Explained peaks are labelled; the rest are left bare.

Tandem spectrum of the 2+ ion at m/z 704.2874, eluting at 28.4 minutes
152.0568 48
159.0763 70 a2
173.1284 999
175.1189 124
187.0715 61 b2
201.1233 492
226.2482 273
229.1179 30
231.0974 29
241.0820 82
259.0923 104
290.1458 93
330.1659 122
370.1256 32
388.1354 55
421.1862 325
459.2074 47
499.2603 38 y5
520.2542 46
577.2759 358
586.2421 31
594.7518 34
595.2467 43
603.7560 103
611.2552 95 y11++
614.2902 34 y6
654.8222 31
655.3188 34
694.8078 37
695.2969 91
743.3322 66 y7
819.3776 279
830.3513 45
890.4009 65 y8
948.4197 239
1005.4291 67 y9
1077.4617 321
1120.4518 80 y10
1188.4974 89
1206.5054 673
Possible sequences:
1) DATDDFEDAGHSK (prob. 0.90)
Mods: none
Molecular formula: C57H82N16O26
Calculated monoisotopic mass: 1406.5586 Da
Bond coverage: 7 of 12
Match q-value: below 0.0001
Order taken from the database: D1-A2, A9-K13
Another precursor seems to contribute: TVEEENQGVMDR, 2+, precursor 703.81. Ions: y1 175.1189, b2 201.1233, y2 290.1458, b3 330.1659, y3 421.1862, b4 459.2074, y4 520.2542, y5 577.2759, y7 819.3776, b7 830.3513, y8 948.4197, y9 1077.4617, y10 1206.5054

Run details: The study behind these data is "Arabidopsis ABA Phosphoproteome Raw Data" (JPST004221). The sample was prepared from Arabidopsis thaliana. Experimental condition: strain: Col-0; genotype: wild type; material: root; treatment: abscisic acid (ABA); dose: 50 µM; time: 0 min; extract: phosphopeptide enrichment (HAMMOC). Enzyme used for proteolysis: trypsin. Mass spectrometer: Q Exactive. Fragmentation method: HCD.